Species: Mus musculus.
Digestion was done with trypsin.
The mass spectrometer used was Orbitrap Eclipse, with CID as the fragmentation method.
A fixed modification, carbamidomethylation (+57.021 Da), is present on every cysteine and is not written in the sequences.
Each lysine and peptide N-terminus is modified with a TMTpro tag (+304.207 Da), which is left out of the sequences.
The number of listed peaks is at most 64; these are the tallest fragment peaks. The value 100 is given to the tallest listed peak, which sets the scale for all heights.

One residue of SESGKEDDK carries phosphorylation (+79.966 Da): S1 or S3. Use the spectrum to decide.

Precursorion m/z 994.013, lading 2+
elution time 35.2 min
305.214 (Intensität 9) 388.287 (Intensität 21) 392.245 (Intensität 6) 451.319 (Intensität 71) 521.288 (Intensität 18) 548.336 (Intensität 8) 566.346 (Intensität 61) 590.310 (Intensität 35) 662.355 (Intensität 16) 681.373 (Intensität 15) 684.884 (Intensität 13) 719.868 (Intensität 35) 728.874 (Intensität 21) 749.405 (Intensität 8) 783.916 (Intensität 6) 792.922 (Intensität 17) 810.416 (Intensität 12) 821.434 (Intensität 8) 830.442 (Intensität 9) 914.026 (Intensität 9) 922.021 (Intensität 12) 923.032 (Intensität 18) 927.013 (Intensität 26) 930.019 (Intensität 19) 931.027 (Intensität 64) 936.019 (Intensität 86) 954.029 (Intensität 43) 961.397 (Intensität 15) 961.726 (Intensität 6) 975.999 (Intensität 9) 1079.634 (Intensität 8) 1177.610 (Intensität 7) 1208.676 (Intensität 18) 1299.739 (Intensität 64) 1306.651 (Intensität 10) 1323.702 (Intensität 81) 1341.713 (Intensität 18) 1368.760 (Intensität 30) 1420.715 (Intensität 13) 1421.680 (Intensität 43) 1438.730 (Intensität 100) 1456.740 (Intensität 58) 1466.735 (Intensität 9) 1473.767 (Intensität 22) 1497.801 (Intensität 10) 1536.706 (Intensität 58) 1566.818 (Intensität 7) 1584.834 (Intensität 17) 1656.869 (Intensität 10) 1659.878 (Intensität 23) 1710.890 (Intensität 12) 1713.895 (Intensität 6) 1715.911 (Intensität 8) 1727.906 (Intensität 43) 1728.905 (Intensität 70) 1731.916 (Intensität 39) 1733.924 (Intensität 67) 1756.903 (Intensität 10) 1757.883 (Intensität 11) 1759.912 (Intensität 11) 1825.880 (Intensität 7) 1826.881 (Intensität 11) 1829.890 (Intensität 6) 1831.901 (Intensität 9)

The ion evidence from b1 at 392.245, b2 at 521.288 and y7 at 1466.735 matches a modified S3 and not a modification on S1. SES(+79.97)GKEDDK, modified at S3.

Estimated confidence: 0.99
What each peak is: 305.214 is intact tag | 392.245 is b1 | 451.319 is y1 | 521.288 is b2 | 548.336 is y2-H2O | 566.346 is y2 | 590.310 is b3-H3PO4 | 662.355 is b7-H3PO4^2 | 681.373 is y3 | 684.884 is y7-H3PO4^2 | 719.868 is b8-H3PO4^2 | 749.405 is y8-H3PO4^2 | 810.416 is y4 | 1079.634 is b5-H3PO4 | 1177.610 is b5 | 1208.676 is b6-H3PO4 | 1299.739 is y6 | 1306.651 is b6 | 1323.702 is b7-H3PO4 | 1368.760 is y7-H3PO4 | 1421.680 is b7 | 1438.730 is b8-H3PO4 | 1466.735 is y7 | 1497.801 is y8-H3PO4 | 1536.706 is b8